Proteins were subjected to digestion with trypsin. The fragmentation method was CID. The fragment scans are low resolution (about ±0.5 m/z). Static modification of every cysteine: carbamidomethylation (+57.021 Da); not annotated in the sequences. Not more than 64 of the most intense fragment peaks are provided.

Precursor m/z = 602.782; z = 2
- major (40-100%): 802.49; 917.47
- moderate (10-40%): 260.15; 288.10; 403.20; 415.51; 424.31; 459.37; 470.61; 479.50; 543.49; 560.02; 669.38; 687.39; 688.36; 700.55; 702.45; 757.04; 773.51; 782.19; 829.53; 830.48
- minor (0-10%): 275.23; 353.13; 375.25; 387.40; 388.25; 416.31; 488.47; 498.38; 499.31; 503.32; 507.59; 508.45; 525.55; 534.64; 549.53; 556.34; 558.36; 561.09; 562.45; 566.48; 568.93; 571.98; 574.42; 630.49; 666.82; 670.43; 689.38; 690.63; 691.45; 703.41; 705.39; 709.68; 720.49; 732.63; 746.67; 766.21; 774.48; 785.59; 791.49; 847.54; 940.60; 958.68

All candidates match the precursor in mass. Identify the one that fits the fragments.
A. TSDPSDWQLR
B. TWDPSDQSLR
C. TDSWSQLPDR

Answer: B (TWDPSDQSLR). A count of matched b and y ions gives 5 for A, 11 for B and 2 for C.

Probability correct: 98%
Fragment annotation: {"260.15": "a2", "288.10": "b2 or y2", "403.20": "b3", "459.37": "y8++", "503.32": "y4", "543.49": "y9-H2O++", "687.39": "y6-H2O", "702.45": "b6", "703.41": "b6 M+1", "705.39": "y6", "802.49": "y7", "917.47": "y8"}